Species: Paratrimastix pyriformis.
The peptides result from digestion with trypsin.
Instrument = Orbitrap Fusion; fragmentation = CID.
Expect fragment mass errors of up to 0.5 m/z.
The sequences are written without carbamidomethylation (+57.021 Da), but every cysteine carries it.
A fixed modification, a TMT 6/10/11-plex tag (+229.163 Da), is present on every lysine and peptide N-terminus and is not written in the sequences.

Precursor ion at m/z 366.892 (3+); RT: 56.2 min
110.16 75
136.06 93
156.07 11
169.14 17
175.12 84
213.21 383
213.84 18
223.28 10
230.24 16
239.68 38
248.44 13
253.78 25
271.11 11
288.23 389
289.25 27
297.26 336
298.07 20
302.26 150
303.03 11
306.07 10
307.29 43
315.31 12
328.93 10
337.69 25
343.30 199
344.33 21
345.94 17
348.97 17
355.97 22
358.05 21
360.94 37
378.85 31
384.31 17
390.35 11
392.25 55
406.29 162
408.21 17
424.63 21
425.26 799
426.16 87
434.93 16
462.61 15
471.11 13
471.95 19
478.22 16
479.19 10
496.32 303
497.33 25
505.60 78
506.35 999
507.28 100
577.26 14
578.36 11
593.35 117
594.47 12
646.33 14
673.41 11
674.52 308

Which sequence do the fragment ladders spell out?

A precursor at m/z 366.892 with charge 3+ means a neutral mass of 1097.654 Da.

The y series is read from the C-terminus and starts from water plus a proton (19.018):
y1 175.12: +156.10 = R
y2 288.23: +113.11 = L/I
y3 425.26: +137.03 = H
y4 496.32: +71.06 = A
y5 593.35: +97.03 = P
From: last y ion; to: whole peptide (MH+); difference: 505.31 = possibly E + F, or E + M(+15.99), or L/I + Y, after taking off the terminal +229.16

Take a proton (1.007) as the start and read the b series from the N-terminus:
b1 343.30: +342.29 = L/I with the terminal +229.16
b2 506.35: +163.05 = Y
b4 674.52: +168.17 = possibly A + P
From the final b ion to the full peptide (MH+, water subtracted): 406.13 = a gap, left open

LYPAHIR is the matched peptide, and its calculated mass is 1097.655 Da. These steps cannot tell L from I.

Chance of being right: 0.99
Identified fragments:
175.12	y1
288.23	y2
425.26	y3
213.21	y3++
496.32	y4
593.35	y5
297.26	y5++
378.85	y6++
343.30	b1
506.35	b2
302.26	b3++
674.52	b4
337.69	b4++
406.29	b5++
239.68	y4-H2O++
360.94	p-H2O+++
110.16	imm. H
136.06	imm. Y
426.16	y3 13C
497.33	y4 13C
507.28	b2 13C
594.47	y5 13C